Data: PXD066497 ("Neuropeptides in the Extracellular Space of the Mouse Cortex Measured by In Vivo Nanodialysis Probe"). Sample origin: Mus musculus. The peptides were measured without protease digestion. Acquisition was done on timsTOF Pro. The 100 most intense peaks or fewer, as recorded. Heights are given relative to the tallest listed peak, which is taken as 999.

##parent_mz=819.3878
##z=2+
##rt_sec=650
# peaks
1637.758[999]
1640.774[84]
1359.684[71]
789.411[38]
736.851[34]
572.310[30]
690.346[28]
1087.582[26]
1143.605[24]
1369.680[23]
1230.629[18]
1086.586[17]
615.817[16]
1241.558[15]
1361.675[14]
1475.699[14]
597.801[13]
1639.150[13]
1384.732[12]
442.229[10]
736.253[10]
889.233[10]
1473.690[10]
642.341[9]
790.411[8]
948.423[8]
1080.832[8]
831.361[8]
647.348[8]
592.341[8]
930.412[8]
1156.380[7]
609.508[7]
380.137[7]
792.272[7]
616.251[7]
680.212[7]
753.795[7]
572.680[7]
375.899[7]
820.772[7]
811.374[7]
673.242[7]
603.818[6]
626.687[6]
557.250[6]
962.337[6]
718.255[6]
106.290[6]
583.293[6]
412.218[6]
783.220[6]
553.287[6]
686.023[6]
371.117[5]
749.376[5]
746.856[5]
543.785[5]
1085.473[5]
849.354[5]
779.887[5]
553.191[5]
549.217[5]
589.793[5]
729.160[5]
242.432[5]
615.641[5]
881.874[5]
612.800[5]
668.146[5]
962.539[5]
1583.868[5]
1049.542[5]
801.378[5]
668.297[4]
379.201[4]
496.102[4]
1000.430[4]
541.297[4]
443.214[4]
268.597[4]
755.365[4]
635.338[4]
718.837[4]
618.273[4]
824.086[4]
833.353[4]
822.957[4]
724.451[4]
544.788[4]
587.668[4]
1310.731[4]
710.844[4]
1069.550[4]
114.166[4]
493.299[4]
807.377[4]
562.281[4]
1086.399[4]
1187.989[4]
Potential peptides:
1. YDESGPSIVHRKCF: 99%
Modified residues: none | Chemical formula: C72H108N20O22S | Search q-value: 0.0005 | Precursor neutral mass: 1636.761 Da
Peak identities: 553.287: y4, 690.346: y5, 789.411: y6, 1086.586: y9, 543.785: y9 2+, 1143.605: y10, 572.310: y10 2+, 1230.629: y11, 615.817: y11 2+, 1359.684: y12, 849.354: b8, 948.423: b9, 1085.473: b10, 1369.680: b12, 736.851: b13 2+, 1069.550: y9-NH3, 718.255: b7-H2O, 831.361: b8-H2O, 930.412: b9-H2O, 380.137: a3, 1637.758: prec, 790.411: y6 iso1